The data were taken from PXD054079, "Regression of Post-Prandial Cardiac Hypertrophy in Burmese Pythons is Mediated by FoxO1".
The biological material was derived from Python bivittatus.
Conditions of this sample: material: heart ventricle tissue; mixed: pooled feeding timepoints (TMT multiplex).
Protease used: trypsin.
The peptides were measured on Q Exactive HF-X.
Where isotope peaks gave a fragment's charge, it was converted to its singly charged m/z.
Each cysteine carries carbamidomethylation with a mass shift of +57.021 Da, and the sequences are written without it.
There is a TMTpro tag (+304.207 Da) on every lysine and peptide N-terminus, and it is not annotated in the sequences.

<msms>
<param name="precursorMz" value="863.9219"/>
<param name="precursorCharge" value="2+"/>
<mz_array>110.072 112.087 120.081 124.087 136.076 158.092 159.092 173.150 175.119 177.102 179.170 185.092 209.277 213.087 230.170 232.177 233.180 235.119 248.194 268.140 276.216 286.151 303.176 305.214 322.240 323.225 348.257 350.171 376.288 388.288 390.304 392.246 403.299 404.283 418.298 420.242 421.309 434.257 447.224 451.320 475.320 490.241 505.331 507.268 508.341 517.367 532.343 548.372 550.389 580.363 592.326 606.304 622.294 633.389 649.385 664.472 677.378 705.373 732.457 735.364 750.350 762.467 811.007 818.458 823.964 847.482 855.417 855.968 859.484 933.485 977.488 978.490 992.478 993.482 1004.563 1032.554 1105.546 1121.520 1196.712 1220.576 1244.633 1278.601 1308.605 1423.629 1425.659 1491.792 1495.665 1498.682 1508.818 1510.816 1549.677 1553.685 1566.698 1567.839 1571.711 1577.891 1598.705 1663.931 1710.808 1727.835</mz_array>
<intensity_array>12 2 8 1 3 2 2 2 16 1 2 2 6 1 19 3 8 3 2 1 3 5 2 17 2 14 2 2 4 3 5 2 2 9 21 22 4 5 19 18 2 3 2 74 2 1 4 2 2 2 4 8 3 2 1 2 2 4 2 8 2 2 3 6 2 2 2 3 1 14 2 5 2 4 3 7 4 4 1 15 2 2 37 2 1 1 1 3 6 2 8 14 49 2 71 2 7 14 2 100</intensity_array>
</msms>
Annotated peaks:
mz,ion
175.12,y_1
303.18,y_2
507.27,y_4
622.29,y_5
750.35,y_6
992.48,y_8
1121.52,y_9
420.24,b_1
735.36,b_3
977.49,b_5
1105.55,b_6
1220.58,b_7
158.09,y_1-NH3
286.15,y_2-NH3
490.24,y_4-NH3
392.25,a_1
855.42,precursor-NH3++
112.09,Imm-R-NH3
120.08,Imm-F
159.09,Imm-W
305.21,intact tag
Best match: DWEELQDGFQR (high, 99%)
Mods: only the fixed ones | Calculated monoisotopic mass: 1725.8283 Da | Mass error: +0.5 ppm | Share of listed intensity explained: 25% | Taxon: Python bivittatus | Measured neutral mass: 1725.829 Da | Residues whose order the peaks leave open: E4-L5, G8-F9